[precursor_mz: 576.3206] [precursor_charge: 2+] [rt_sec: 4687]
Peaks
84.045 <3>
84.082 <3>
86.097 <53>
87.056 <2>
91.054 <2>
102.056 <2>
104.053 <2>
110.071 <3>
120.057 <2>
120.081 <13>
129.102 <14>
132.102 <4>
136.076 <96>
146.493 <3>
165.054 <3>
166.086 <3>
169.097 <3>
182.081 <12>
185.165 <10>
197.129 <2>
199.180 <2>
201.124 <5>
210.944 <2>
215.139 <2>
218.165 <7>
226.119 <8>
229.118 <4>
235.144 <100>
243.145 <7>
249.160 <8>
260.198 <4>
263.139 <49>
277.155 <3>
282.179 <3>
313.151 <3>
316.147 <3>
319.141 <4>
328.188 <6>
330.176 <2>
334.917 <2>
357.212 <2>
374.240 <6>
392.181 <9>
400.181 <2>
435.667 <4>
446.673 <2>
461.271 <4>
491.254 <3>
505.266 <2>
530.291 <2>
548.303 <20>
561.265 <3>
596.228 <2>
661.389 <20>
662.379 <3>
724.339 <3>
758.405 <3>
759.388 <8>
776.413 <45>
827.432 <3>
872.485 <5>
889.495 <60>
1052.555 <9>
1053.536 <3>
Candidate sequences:
- VYLDLSSNKL (50%)
- VYLDLSSNKI (50%)
I/L variants: identical fragment masses.
Observed mass: 1150.627 Da
Interpreted peaks for the leading candidate: 84.082 = imm. K-NH3; 86.097 = imm. L/I; 87.056 = imm. N; 132.102 = y1; 136.076 = imm. Y; 201.124 = int. LS; 229.118 = int. LD; 235.144 = a2; 243.145 = int. NK; 249.160 = int. YL-CO; 260.198 = y2; 263.139 = b2; 277.155 = int. YL; 330.176 = int. SNK; 357.212 = y3-NH3; 374.240 = y3; 392.181 = int. YLD; 461.271 = y4; 491.254 = b4; 505.266 = int. YLDL; 530.291 = y5-H2O; 548.303 = y5; 661.389 = y6; 758.405 = y7-H2O; 759.388 = y7-NH3; 776.413 = y7; 872.485 = y8-NH3; 889.495 = y8; 1052.555 = y9

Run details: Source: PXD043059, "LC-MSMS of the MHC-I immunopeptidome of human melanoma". Taxonomy: Homo sapiens. Conditions of this sample: extract: MHC class I immunoprecipitated peptides. The experiment did not involve protease digestion of the sample. Source instrument: orbitrap.